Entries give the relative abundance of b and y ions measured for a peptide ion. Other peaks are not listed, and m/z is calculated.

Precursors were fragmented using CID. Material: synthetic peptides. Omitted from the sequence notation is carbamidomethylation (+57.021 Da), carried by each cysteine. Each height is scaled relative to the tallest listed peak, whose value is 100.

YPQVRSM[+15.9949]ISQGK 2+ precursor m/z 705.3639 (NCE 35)
204.134 7 y2
261.123 5 b2
332.193 10 y3
389.182 7 b3
419.225 36 y4
488.250 10 b4
511.277 7 y9 2+
532.309 12 y5
539.771 17 b9 2+
575.306 29 y10 2+
603.800 100 b10 2+
623.832 50 y11 2+
632.311 67 b11 2+
644.352 21 b5
679.344 17 y6
731.383 7 b6
766.376 12 y7
878.419 12 b7
922.477 17 y8
991.503 38 b8
1021.546 12 y9
1078.535 26 b9
1149.604 10 y10
1206.594 31 b10
1246.657 2 y11
1263.615 14 b11

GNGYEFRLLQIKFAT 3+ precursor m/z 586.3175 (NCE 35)
354.208 6 y6 2+
392.156 6 b4
410.750 6 y7 2+
466.266 19 y4
467.292 6 y8 2+
469.230 6 b8 2+
521.199 6 b5
525.772 58 b9 2+
545.343 16 y9 2+
579.350 23 y5
618.877 45 y10 2+
646.343 6 b11 2+
683.398 74 y11 2+
707.409 74 y6
710.391 6 b12 2+
764.930 100 y12 2+
783.925 3 b13 2+
793.440 84 y13 2+
819.444 74 b14 2+
820.493 26 y7
1050.537 3 b9

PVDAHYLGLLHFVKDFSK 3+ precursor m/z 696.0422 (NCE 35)
234.145 2 y2
260.629 1 b5 2+
312.155 7 b3
342.161 2 b6 2+
381.213 13 y3
383.193 5 b4
398.703 2 b7 2+
427.214 3 b8 2+
435.740 2 y7 2+
496.240 7 y4
504.269 14 y8 2+
520.251 6 b5
540.298 2 b10 2+
560.811 5 y9 2+
608.827 25 b11 2+
617.353 5 y10 2+
624.335 9 y5
645.864 14 y11 2+
682.362 19 b12 2+
702.406 4 y12 2+
723.404 14 y6
731.896 8 b13 2+
783.938 27 y13 2+
795.943 6 b14 2+
796.399 9 b7
852.467 34 y14 2+
853.420 31 b8
870.472 23 y7
887.986 26 y15 2+
926.991 6 b16 2+
945.499 100 y16 2+
966.504 12 b9
970.507 15 b17 2+
995.033 13 y17 2+
1007.531 12 y8
1079.588 17 b10
1120.615 2 y9
1216.647 2 b11
1290.720 3 y11

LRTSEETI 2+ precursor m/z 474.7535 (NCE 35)
229.640 2 b4 2+
233.150 31 y2
270.192 12 b2
358.682 2 b6 2+
362.192 6 y3
371.240 2 b3
409.206 80 b7 2+
418.211 14 y7 2+
458.272 6 b4
491.235 1 y4
578.267 2 y5
587.315 18 b5
679.314 13 y6
716.357 53 b6
817.405 100 b7
835.416 1 y7

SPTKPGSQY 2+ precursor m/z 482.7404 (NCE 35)
182.081 22 y1
185.092 39 b2
286.140 8 b3
310.140 6 y2
390.698 14 y7 2+
392.203 39 b8 2+
414.235 39 b4
439.224 58 y8 2+
551.246 100 y5
655.341 14 b7
679.341 25 y6
780.389 56 y7
783.400 33 b8

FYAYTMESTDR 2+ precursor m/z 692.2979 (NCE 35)
290.146 2 y2
311.139 32 b2
382.176 29 b3
391.194 7 y3
478.226 24 y4
501.713 2 y8 2+
537.232 3 y9 2+
545.239 14 b4
607.268 26 y5
618.764 5 y10 2+
646.287 11 b5
738.309 37 y6
777.328 9 b6
839.356 69 y7
906.370 10 b7
993.402 3 b8
1002.420 54 y8
1073.457 100 y9
1094.450 2 b9
1209.477 2 b10
1236.520 2 y10

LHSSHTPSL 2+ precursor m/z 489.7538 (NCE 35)
219.134 5 y2
251.150 68 b2
316.187 65 y3
332.164 2 b6 2+
338.182 5 b3
380.690 3 b7 2+
417.234 13 y4
424.206 100 b8 2+
425.214 4 b4
433.212 57 y8 2+
554.293 2 y5
562.273 9 b5
641.325 5 y6
663.321 53 b6
728.357 62 y7
847.406 3 b8
865.416 2 y8

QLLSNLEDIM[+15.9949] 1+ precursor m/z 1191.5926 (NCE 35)
442.266 2 b4
523.207 2 y4
556.309 2 b5
636.291 7 y5
669.393 10 b6
750.334 19 y6
798.436 12 b7
837.366 8 y7
913.463 54 b8
950.450 23 y8
1026.547 100 b9

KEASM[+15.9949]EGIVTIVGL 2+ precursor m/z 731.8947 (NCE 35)
288.192 18 y3
329.182 2 b3
401.276 5 y4
416.214 1 b4
481.237 2 b9 2+
502.324 18 y5
531.760 19 b10 2+
563.249 4 b5
588.302 41 b11 2+
601.392 21 y6
637.837 100 b12 2+
666.347 55 b13 2+
692.292 5 b6
714.476 10 y7
749.313 3 b7
771.497 1 y8
862.398 35 b8
900.540 3 y9
961.466 48 b9
1047.575 4 y10
1062.514 23 b10
1134.608 2 y11
1175.598 57 b11
1274.666 4 b12
1331.688 2 b13

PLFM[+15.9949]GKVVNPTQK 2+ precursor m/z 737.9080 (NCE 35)
211.144 6 b2
275.171 9 y2
345.686 2 b6 2+
358.213 16 b3
376.219 6 y3
395.220 3 b7 2+
457.277 10 y8 2+
473.272 49 y4
485.788 3 y9 2+
505.248 15 b4
550.302 8 b10 2+
559.305 15 y10 2+
562.269 4 b5
587.315 47 y5
600.826 56 b11 2+
632.840 100 y11 2+
664.855 46 b12 2+
686.383 40 y6
689.382 31 y12 2+
690.364 35 b6
785.452 55 y7
789.433 26 b7
888.501 43 b8
913.547 17 y8
970.568 44 y9
1002.544 58 b9
1099.597 26 b10
1117.603 32 y10
1200.645 26 b11
1264.672 33 y11
1328.703 13 b12
1377.756 5 y12

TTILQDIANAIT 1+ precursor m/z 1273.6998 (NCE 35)
672.356 1 b6
785.440 4 b7
845.436 1 y8
856.477 6 b8
958.520 2 y9
970.520 7 b9
1041.557 76 b10
1154.642 100 b11
1172.652 4 y11

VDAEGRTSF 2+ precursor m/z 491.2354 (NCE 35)
166.086 15 y1
215.103 51 b2
253.118 7 y2
286.140 19 b3
354.166 5 y3
384.188 43 y7 2+
408.696 18 b8 2+
415.182 26 b4
441.701 6 y8 2+
472.204 1 b5
510.267 6 y4
567.289 100 y5
628.305 10 b6
696.331 42 y6
729.353 9 b7
767.368 95 y7
816.385 25 b8
882.395 18 y8

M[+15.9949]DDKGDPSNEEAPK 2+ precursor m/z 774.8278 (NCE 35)
244.166 9 y2
315.203 7 y3
378.097 4 b3
444.245 4 y4
488.687 1 b9 2+
506.192 3 b4
563.213 1 b5
573.288 3 y5
586.283 9 y11 2+
617.730 3 b11 2+
643.797 70 y12 2+
653.249 2 b12 2+
678.240 60 b6
687.331 2 y6
701.775 4 b13 2+
862.325 2 b8
871.416 100 y8
986.443 4 y9
1043.464 36 y10
1105.410 4 b10
1171.559 5 y11
1234.453 6 b11
1305.490 19 b12
1402.543 2 b13